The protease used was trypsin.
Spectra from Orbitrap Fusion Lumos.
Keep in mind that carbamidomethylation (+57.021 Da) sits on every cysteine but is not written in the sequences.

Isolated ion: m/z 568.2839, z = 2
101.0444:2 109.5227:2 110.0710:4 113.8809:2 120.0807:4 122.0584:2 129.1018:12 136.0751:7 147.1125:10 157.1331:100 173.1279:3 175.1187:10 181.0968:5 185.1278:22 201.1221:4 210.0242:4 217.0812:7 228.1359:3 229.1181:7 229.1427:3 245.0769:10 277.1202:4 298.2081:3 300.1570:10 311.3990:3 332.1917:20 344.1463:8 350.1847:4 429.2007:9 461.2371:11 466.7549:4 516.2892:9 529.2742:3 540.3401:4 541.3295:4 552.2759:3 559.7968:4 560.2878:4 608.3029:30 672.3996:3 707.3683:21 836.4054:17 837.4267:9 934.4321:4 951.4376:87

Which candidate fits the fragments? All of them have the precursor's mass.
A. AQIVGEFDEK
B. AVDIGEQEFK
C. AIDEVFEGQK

Result: C, AIDEVFEGQK. Number of matched b and y ions: 1 for A, 1 for B and 10 for C.

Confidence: confident
Fragment matches:
| m/z | ion |
|---|---|
| 147.1125 | y1 |
| 332.1917 | y3 |
| 461.2371 | y4 |
| 608.3029 | y5 |
| 707.3683 | y6 |
| 836.4054 | y7 |
| 951.4376 | y8 |
| 185.1278 | b2 |
| 300.1570 | b3 |
| 429.2007 | b4 |
| 129.1018 | y1-H2O |
| 157.1331 | a2 |
| 201.1221 | int. ID-CO |
| 217.0812 | int. DE-CO |
| 229.1181 | int. ID |
| 245.0769 | int. DE |
| 344.1463 | int. DEV |
| 120.0807 | imm(F) |